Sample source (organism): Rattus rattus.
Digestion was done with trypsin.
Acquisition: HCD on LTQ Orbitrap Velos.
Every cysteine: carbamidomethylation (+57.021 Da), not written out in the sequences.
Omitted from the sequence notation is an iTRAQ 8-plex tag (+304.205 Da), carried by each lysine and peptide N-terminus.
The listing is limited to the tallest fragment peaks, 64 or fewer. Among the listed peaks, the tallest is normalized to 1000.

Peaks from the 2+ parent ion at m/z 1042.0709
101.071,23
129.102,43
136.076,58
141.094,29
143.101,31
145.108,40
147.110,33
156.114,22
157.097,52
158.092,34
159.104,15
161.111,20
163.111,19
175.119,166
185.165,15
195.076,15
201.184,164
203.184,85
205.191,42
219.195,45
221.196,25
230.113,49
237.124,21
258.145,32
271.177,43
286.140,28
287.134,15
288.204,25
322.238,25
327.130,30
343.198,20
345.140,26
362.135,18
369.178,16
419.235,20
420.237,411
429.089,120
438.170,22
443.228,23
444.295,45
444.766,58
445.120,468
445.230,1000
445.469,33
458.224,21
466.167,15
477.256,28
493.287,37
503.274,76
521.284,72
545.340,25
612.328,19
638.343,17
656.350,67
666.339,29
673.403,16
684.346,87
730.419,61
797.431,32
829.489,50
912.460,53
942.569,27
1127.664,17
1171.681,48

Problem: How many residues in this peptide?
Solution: 16 residues in total.

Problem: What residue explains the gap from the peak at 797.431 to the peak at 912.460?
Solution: The distance between the peaks is 115.029, which fits the residue mass of aspartate (D), 115.027.

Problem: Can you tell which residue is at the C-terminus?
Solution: Arginine (R).

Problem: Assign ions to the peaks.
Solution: 175.119 [y1] | 288.204 [y2] | 444.295 [y4] | 545.340 [y5] | 673.403 [y6] | 730.419 [y7] | 829.489 [y8] | 942.569 [y9] | 1171.681 [y11] | 420.237 [b1] | 521.284 [b2] | 684.346 [b3] | 797.431 [b4] | 912.460 [b5] | 158.092 [y1-NH3] | 271.177 [y2-NH3] | 503.274 [b2-H2O] | 666.339 [b3-H2O] | 493.287 [a2] | 656.350 [a3] | 258.145 [int TGV] | 287.134 [int GQT] | 327.130 [int DTQ-H2O] | 343.198 [int TQI] | 345.140 [int DTQ] | 458.224 [int LDTQ] | 101.071 [imm Q] | 136.076 [imm Y]

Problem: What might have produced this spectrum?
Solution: DTYLDTQIVGQTGVIR
Estimated confidence: 99%

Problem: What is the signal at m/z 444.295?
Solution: mz=444.295; ion=y4; description=the last 4 residues (GVIR), charge 1+

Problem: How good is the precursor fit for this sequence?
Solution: theoretical_mz=1042.0705; error=+0.4 ppm.

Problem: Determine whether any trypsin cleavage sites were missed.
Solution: None.